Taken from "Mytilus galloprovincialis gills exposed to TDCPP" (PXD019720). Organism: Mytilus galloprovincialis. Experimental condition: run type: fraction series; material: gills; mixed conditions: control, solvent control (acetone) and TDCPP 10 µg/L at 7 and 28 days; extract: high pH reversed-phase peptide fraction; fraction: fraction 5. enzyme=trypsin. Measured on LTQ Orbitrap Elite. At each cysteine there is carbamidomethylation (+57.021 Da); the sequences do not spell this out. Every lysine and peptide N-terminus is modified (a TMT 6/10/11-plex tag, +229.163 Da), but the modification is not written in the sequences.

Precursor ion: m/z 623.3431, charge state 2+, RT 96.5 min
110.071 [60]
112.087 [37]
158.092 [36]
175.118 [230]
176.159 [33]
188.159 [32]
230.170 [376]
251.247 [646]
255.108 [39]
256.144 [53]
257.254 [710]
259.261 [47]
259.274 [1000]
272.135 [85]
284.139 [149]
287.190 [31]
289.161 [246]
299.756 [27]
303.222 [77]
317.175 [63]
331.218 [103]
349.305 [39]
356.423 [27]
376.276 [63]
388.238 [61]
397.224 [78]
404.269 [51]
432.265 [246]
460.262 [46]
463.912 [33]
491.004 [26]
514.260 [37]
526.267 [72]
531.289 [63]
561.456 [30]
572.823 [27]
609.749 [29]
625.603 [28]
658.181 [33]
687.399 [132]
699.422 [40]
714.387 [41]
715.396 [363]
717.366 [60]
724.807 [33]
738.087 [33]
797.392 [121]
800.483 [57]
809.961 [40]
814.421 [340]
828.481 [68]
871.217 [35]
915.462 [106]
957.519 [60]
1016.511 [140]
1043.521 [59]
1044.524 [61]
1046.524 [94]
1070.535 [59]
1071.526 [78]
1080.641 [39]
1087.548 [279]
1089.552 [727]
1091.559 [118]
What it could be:
1) TTPWLENR, 99%
PTMs: only the fixed ones
Precursor mass error: +0.0 ppm
Intensity explained: 37%
Bond coverage: 7 of 7
Protein: Actinin alpha (MGAL_10B074205, A0A8B6H3U1)
Protein positions: 103-110
Protein's organism: Mytilus galloprovincialis
Precursor neutral mass: 1244.672 Da
Residues whose order the peaks leave open: none
Fragment matches:
imm R-NH3	112.087
y1-NH3+	158.092
y1+	175.118
intact tag	230.170
y2-NH3+	272.135
y2+	289.161
a1+	303.222
b1+	331.218
int(PWL)	397.224
a2+	404.269
b2+	432.265
y4-NH3+	514.260
int(PWLE)	526.267
y4+	531.289
a4+	687.399
b4+	715.396
y5+	717.366
y6-NH3+	797.392
a5+	800.483
y6+	814.421
b5+	828.481
y7+	915.462
b6+	957.519